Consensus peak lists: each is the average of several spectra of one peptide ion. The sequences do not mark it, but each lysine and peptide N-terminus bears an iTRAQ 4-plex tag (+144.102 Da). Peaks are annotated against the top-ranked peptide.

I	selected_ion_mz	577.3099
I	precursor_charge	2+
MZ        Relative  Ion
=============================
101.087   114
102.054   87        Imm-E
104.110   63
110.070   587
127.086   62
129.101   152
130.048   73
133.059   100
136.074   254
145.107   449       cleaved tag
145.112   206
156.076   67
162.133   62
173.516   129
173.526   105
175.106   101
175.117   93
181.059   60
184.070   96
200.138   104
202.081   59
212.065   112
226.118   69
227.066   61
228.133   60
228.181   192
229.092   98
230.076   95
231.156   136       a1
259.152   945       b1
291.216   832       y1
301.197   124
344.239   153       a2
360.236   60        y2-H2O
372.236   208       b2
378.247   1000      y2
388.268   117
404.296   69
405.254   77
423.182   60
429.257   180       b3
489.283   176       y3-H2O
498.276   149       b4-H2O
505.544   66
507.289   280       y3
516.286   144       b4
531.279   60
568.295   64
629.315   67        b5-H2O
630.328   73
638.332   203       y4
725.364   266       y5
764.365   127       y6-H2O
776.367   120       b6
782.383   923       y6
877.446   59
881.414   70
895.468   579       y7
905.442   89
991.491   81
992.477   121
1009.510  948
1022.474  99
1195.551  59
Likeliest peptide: NIGSMESK (99%)
Monoisotopic mass: 1152.6052 Da; Intensity explained: 57%; Residues the ladder does not order: none

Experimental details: Sample: Plasmodium falciparum. Spectra were acquired by HCD fragmentation.